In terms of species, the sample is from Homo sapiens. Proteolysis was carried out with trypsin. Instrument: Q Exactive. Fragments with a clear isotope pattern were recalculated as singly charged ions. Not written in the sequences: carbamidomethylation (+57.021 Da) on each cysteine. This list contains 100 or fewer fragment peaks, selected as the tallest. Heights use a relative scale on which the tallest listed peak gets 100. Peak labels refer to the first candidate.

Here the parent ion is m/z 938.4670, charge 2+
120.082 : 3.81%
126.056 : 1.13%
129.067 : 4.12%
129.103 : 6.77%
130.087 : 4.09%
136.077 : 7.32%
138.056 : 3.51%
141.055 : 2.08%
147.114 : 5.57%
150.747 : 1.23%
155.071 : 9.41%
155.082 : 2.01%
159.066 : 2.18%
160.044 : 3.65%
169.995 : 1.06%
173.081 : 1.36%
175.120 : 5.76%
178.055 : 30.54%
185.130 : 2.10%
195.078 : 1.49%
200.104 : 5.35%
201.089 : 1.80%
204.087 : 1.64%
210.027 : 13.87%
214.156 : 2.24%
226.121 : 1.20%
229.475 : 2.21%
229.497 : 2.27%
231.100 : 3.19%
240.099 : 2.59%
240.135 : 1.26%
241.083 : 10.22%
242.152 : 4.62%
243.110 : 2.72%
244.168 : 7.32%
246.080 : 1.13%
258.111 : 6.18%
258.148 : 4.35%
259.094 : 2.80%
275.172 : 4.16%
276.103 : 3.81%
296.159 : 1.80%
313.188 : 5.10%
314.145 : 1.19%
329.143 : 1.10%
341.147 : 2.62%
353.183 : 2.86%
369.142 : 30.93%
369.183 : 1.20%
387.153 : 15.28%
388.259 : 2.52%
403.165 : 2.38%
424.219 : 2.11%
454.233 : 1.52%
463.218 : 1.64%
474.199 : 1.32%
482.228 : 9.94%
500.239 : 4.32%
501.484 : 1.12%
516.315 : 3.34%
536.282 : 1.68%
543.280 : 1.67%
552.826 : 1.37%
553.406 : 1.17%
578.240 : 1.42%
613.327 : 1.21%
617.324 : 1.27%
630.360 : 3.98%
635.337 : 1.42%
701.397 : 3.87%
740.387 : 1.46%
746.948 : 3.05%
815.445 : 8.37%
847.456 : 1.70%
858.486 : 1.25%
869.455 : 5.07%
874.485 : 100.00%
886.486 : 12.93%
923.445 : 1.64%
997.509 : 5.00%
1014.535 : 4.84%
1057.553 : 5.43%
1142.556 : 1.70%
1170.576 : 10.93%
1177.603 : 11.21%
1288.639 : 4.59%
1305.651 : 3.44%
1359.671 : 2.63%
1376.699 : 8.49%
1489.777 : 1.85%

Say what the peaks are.
147.114 y(1); 275.172 y(2); 388.259 y(3); 516.315 y(4); 630.360 y(5); 701.397 y(6); 815.445 y(7); 886.486 y(8); 1014.535 y(9); 1177.603 y(10); 1305.651 y(11); 1376.699 y(12); 1489.777 y(13); 259.094 b(2); 387.153 b(3); 500.239 b(4); 129.103 y(1)-H2O; 130.087 y(1)-NH3; 258.148 y(2)-NH3; 613.327 y(5)-NH3; 869.455 y(8)-NH3; 997.509 y(9)-NH3; 1288.639 y(11)-NH3; 1359.671 y(12)-NH3; 241.083 b(2)-H2O; 369.142 b(3)-H2O; 482.228 b(4)-H2O; 231.100 a(2); 313.188 int. QLA; 314.145 int. QAN; 136.077 imm(Y)

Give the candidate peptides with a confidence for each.
EEQLAQYQANANQLQK (prob. 0.99)